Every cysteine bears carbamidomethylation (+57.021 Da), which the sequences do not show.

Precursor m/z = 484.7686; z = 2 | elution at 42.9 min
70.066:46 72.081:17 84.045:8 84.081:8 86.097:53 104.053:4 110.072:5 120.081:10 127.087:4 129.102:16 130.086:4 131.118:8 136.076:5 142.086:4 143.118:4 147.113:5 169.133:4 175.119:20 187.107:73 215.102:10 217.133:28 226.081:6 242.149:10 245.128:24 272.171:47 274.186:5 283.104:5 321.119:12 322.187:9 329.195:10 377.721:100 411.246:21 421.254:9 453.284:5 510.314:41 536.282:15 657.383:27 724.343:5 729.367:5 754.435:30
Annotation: 175.12 is y1, 274.19 is y2, 411.25 is y3, 510.31 is y4, 657.38 is y5, 329.20 is y5 2+, 754.44 is y6, 377.72 is y6 2+, 215.10 is b2, 187.11 is a2, 217.13 is int. PF-CO, 245.13 is int. PF, 70.07 is P immonium, 72.08 is V immonium, 110.07 is H immonium, 120.08 is F immonium
Likeliest peptide: DVPFVHVR 99%
Modified residues: none | Molecular formula: C45H69N13O11 | Precursor mass error: -1.3 ppm | Cleavages seen: 6 of 7 | Precursor neutral mass: 967.523 Da | Order not shown by the fragments: D1-V2

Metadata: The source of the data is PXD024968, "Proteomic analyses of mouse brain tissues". The biological source of the sample is Mus musculus. Digestion of the proteins employed trypsin. The instrument in this experiment was Q Exactive HF; ions were fragmented by HCD.